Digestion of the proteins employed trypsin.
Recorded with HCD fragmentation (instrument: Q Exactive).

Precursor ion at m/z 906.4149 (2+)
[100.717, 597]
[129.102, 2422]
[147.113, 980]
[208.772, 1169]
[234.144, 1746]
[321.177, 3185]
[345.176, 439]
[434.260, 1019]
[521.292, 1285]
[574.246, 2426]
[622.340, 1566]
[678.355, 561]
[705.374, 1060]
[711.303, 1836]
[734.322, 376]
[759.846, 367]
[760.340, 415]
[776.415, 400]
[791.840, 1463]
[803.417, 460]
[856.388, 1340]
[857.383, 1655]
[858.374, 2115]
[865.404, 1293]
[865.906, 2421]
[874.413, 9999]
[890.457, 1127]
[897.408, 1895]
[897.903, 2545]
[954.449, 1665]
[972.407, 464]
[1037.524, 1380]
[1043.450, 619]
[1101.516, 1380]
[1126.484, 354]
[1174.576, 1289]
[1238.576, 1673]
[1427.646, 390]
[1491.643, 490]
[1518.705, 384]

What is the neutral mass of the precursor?
Evaluating 2 × (m/z − 1.00728) gives 1810.815 Da.

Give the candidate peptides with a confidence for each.
TKDNDHFNAM(+15.99)TSLSSK
Match probability: 99%

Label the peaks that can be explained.
874.413 [precursor-CH4SO^2+], 321.177 [y3], 897.903 [precursor-NH3^2+], 574.246 [b5], 129.102 [y1-H2O], 858.374 [b7], 897.408 [precursor-H2O^2+], 711.303 [b6], 234.144 [y2], 1238.576 [y11], 954.449 [y9], 622.340 [y6], 791.840 [y14^2+], 1037.524 [y10-CH4SO], 1101.516 [y10], 1174.576 [y11-CH4SO], 521.292 [y5], 890.457 [y9-CH4SO], 705.374 [y7-CH4SO], 434.260 [y4], 147.113 [y1], 1043.450 [b9], 1491.643 [b13], 972.407 [b8], 345.176 [b3], 760.340 [y14-CH4SO^2+ M+1], 776.415 [y8-CH4SO], 1427.646 [b13-CH4SO], 734.322 [y13^2+], 759.846 [y14-CH4SO^2+], 1126.484 [b10-CH4SO]

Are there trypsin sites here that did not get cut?
Cleavage was missed after K2, for a total of 1.

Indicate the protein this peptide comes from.
Intermembrane lipid transfer protein VPS13A (VPS13A, Q96RL7), residues 1922 to 1937.